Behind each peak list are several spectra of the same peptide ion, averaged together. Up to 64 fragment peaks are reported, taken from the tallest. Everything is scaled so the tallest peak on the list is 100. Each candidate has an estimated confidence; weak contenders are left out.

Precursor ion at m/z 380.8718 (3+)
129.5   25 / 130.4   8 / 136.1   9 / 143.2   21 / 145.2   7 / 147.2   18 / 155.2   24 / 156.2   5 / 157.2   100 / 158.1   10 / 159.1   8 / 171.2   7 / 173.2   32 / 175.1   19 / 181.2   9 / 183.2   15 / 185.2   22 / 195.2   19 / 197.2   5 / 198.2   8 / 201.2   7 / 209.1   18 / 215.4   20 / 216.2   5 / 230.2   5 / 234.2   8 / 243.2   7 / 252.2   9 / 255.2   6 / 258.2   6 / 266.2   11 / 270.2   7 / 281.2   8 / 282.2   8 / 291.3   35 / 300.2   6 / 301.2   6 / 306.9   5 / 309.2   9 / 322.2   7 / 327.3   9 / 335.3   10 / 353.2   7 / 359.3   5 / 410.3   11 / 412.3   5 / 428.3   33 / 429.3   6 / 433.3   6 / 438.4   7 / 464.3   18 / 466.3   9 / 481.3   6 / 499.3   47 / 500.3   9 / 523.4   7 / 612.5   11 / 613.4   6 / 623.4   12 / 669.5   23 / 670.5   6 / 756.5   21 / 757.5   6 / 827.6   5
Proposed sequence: ALEASGIAHGSK, 99%
Chemical formula: C48H81N15O17; Theoretical neutral mass: 1139.5935 Da; Bonds covered: 10 of 11
Fragment annotation:
129.5   25 ? / 130.4   8 ? / 136.1   9 ? / 143.2   21 ? / 145.2   7 ? / 147.2   18 y1 / 155.2   24 ? / 156.2   5 ? / 157.2   100 a2 / 158.1   10 ? / 159.1   8 ? / 171.2   7 ? / 173.2   32 ? / 175.1   19 ? / 181.2   9 ? / 183.2   15 ? / 185.2   22 b2 / 195.2   19 ? / 197.2   5 ? / 198.2   8 ? / 201.2   7 ? / 209.1   18 ? / 215.4   20 ? / 216.2   5 ? / 230.2   5 ? / 234.2   8 y2 / 243.2   7 ? / 252.2   9 ? / 255.2   6 ? / 258.2   6 ? / 266.2   11 ? / 270.2   7 ? / 281.2   8 ? / 282.2   8 ? / 291.3   35 y3 / 300.2   6 ? / 301.2   6 ? / 306.9   5 y6^2+ / 309.2   9 ? / 322.2   7 ? / 327.3   9 ? / 335.3   10 y7^2+ / 353.2   7 ? / 359.3   5 ? / 410.3   11 y4-18 / 412.3   5 ? / 428.3   33 y4 / 429.3   6 y4 iso1 / 433.3   6 ? / 438.4   7 ? / 464.3   18 ? / 466.3   9 ? / 481.3   6 y5-18 / 499.3   47 y5 / 500.3   9 y5 iso1 / 523.4   7 ? / 612.5   11 y6 / 613.4   6 y6 iso1 / 623.4   12 ? / 669.5   23 y7 / 670.5   6 y7 iso1 / 756.5   21 y8 / 757.5   6 y8 iso1 / 827.6   5 y9

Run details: The sample was taken from Zea mays. Fragmentation type: HCD. Fragment tolerance: 0.5 m/z.